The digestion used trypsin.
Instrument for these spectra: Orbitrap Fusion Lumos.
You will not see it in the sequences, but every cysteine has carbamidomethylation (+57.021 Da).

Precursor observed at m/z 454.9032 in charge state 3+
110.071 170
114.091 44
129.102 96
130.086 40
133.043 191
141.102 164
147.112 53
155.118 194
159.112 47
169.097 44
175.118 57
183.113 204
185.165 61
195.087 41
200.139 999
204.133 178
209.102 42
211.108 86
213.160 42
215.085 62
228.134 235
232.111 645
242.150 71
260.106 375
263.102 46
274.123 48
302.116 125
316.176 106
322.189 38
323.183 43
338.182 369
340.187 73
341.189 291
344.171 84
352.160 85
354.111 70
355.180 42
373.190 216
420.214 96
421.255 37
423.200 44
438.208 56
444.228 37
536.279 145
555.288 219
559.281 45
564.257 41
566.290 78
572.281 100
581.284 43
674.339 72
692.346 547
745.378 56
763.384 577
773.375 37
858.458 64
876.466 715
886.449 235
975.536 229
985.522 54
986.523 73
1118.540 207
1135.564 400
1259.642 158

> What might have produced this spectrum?
NICVLAHVDHGK
Match confidence: 0.99

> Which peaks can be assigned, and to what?
Imm-H 110.071
y1-H2O 129.102
y1-NH3 130.086
Imm-C(cam) 133.043
y1 147.112
internal VL-CO 185.165
internal HG 195.087
a2 200.139
y2 204.133
internal AH 209.102
b2-NH3 211.108
internal VL 213.160
b2 228.134
internal CV-CO 232.111
internal CV 260.106
internal IC 274.123
internal LAH 322.189
y3-H2O 323.183
y3 341.189
internal HVD 352.160
y7-H2O²⁺ 373.190
internal VLAH 421.255
internal AHVD 423.200
y4-H2O 438.208
internal CVLA 444.228
y5 555.288
y10-H2O²⁺ 559.281
y6-H2O 674.339
y6 692.346
y7-H2O 745.378
y7 763.384
y8-H2O 858.458
y8 876.466
y9 975.536
y10-NH3 1118.540
y10 1135.564

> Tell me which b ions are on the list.
b2.

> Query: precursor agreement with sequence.
The theoretical value, m/z 454.9031, yields a relative error of +0.3 ppm.

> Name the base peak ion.
That peak, m/z 200.139, is a2: the first 2 residues (NI), charge 1+, minus CO.

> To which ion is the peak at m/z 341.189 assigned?
mz=341.189; ion=y3; description=the last 3 residues (HGK), charge 1+